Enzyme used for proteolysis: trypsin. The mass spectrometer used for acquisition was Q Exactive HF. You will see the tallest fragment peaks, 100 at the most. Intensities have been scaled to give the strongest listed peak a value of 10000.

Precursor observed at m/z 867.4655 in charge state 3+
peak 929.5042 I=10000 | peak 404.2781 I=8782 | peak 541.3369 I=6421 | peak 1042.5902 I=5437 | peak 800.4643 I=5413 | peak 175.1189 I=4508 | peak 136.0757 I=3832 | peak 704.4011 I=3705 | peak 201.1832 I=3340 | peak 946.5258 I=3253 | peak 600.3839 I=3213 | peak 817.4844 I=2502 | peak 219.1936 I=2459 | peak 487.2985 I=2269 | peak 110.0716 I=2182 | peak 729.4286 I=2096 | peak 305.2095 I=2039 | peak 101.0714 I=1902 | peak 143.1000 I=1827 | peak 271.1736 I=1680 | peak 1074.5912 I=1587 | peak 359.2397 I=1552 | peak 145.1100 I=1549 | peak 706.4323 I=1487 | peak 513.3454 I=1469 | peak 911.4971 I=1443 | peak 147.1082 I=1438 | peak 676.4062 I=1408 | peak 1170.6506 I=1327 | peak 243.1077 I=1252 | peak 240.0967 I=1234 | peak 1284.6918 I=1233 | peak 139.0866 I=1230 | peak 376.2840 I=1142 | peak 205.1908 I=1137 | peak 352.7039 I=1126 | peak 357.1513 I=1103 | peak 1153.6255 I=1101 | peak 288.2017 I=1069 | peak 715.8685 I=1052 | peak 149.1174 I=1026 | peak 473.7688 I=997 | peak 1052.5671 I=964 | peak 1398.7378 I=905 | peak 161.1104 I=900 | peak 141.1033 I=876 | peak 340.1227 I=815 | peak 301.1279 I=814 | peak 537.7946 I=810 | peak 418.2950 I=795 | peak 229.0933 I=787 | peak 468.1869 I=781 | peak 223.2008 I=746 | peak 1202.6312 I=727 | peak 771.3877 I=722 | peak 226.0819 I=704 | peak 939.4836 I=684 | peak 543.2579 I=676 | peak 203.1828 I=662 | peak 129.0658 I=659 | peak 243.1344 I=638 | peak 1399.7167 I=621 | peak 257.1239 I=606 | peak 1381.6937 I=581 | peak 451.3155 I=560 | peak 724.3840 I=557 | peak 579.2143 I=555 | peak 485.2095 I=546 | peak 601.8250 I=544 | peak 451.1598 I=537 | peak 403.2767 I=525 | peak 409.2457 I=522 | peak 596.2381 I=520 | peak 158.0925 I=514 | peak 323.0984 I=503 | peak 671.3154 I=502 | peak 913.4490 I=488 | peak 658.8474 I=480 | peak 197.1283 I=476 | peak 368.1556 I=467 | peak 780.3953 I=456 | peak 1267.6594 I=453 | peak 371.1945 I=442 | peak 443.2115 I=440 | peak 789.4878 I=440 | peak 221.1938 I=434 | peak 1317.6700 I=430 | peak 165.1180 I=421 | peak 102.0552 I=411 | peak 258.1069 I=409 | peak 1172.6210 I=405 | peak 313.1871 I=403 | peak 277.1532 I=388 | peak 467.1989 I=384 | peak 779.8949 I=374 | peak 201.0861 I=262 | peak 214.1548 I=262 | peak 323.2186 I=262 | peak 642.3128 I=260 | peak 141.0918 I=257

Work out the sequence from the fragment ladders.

The 3+ precursor ion, m/z 867.4655, has neutral mass 2599.375 Da.

Start at 19.018 (water plus a proton) and follow the y series from the C-terminus:
y1 175.1189: +156.1011 = R
y2 288.2017: +113.0828 = L/I
y3 359.2397: +71.0380 = A
y4 487.2985: +128.0588 = Q
y5 600.3839: +113.0854 = L/I
y6 729.4286: +129.0447 = E
y7 800.4643: +71.0357 = A
y8 929.5042: +129.0399 = E
y9 1042.5902: +113.0860 = L/I
y10 1170.6506: +128.0604 = Q
y11 1284.6918: +114.0412 = N
y12 1398.7378: +114.0460 = N
Delta (MH+ - last y): 1201.64 = an open gap

Stepping through the b ions from the N-terminus, beginning from a proton (1.007):
b1 404.2781: +403.2708 = V with the terminal +304.21
b2 541.3369: +137.0588 = H
b3 704.4011: +163.0642 = Y
b4 817.4844: +113.0833 = L/I
b5 946.5258: +129.0414 = E
b6 1074.5912: +128.0654 = Q
b7 1202.6312: +128.0400 = Q

The matched peptide is [iTRAQ8plex]-VHYLEQQNNQIEAEIQALR, calculated mass 2599.366 Da. The steps do not tell L from I, so the letters chosen there are not shown by the ladders.

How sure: near certain
Peaks accounted for: Imm-Q = 101.07, Imm-E = 102.06, Imm-H = 110.07, Imm-Y = 136.08, y_1-17 = 158.09, y_1 = 175.12, internal EA = 201.09, internal NN = 229.09, internal EQ-18 = 240.10, internal QN = 243.11, internal LE = 243.13, internal QQ = 257.12, internal EQ = 258.11, b_2^2 = 271.17, internal YL = 277.15, y_2 = 288.20, internal HY = 301.13, intact tag = 305.21, internal IQA = 313.19, b_3^2 = 352.70, internal QNN = 357.15, y_3 = 359.24, internal LEQ = 371.19, a_1 = 376.28, b_1 = 404.28, b_4^2 = 409.25, internal IEAE = 443.21, b_5^2 = 473.77, internal QQNN = 485.21, y_4 = 487.30, a_2 = 513.35, b_6^2 = 537.79, b_2 = 541.34, internal HYLE = 543.26, y_5 = 600.38, b_7^2 = 601.83, b_8^2 = 658.85, a_3 = 676.41, b_3 = 704.40, b_9^2 = 715.87, y_6 = 729.43, b_10-17^2 = 771.39, b_10^2 = 779.89, b_10^2 M+1 = 780.40, a_4 = 789.49, y_7 = 800.46, b_4 = 817.48, y_8-18 = 911.50, y_8 = 929.50, b_5 = 946.53, y_9 = 1042.59, b_6 = 1074.59, y_10-17 = 1153.63, y_10 = 1170.65, b_7 = 1202.63, y_11-17 = 1267.66, y_11 = 1284.69, y_12-17 = 1381.69, y_12 = 1398.74